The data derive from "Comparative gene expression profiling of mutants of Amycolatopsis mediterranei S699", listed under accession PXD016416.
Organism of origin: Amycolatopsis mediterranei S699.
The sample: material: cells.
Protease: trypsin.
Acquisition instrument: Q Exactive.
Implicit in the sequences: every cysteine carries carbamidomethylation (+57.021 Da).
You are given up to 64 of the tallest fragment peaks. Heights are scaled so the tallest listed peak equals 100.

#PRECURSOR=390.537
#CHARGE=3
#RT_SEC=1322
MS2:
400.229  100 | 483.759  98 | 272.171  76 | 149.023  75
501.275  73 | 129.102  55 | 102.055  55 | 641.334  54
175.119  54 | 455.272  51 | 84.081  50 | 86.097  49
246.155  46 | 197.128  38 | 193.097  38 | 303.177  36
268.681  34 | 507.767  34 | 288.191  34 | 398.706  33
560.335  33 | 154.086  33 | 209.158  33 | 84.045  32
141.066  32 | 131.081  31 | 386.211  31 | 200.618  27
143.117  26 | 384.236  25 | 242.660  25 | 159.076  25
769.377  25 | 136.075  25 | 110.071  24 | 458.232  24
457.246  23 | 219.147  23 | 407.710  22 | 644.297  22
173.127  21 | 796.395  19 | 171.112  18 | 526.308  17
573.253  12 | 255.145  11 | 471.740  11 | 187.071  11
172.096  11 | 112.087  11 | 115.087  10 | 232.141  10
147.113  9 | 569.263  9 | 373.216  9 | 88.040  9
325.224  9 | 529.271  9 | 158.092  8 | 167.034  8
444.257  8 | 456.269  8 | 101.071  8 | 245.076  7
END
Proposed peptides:
  RAGVAADEPAGR 99%
Modified residues: none; Elemental formula: C47H80N18O17; Monoisotopic mass: 1168.5949 Da; Matched intensity: 29%; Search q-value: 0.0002; Species: Amycolatopsis mediterranei; Neutral mass: 1168.589 Da
Interpreted peaks: y1 = 175.12; y2 = 232.14; y3 = 303.18; y4 = 400.23; y4++ = 200.62; y5 = 529.27; y6 = 644.30; y10++ = 471.74; b4 = 384.24; b5 = 455.27; b6 = 526.31; b7 = 641.33; y1-NH3 = 158.09; b6-NH3++ = 255.15; imm E-H2O = 84.05; imm D = 88.04; imm E = 102.06; imm R-NH3 = 112.09